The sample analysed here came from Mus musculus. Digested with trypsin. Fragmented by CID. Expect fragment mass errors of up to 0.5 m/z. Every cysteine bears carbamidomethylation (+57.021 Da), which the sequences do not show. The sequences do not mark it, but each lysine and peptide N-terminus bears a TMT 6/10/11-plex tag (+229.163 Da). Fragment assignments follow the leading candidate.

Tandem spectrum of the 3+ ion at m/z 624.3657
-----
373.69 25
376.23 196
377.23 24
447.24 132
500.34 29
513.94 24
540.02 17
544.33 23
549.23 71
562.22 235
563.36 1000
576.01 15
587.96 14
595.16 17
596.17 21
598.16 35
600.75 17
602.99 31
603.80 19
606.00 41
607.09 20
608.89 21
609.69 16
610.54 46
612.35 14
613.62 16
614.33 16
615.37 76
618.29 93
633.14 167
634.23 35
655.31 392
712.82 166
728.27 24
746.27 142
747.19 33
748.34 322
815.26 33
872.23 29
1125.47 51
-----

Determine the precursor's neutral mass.
1870.075 Da, where the mass equals 3 times (m/z − 1.00728).

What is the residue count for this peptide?
Residues: 15.

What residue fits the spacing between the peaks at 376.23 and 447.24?
Subtraction gives 71.01, which matches the residue mass of alanine (A) (71.04).

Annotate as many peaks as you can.
376.23 y1 +K; 447.24 y2 +A; 562.22 y3 +D; 633.14 y4 +A; 746.27 y5 +L; 373.69 y5(2+); 500.34 y8(2+) +PGV; 608.89 y10(2+) +CG; 598.16 b4; 815.26 b6 +GC; 872.23 b7 +G; 513.94 b9(2+) +PG; 1125.47 b10 +V; 563.36 b10(2+); 712.82 b13(2+) +LAD; 748.34 b14(2+) +A; 728.27 y5-18; 655.31 b5 or b12(2+); 618.29 precursor-18(3+); 377.23 y1 M+1; 634.23 y4 M+1; 747.19 y5 M+1

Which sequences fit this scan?
LLAAGCGPGVLADAK (prob. 0.99)

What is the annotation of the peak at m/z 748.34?
At m/z 748.34 the ion is b14(2+), which denotes the first 14 residues (LLAAGCGPGVLADA), charge 2+.

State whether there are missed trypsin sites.
There are none.

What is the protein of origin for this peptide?
Phagosome assembly factor 1 (Phaf1, Q922R1), residues 217 to 231.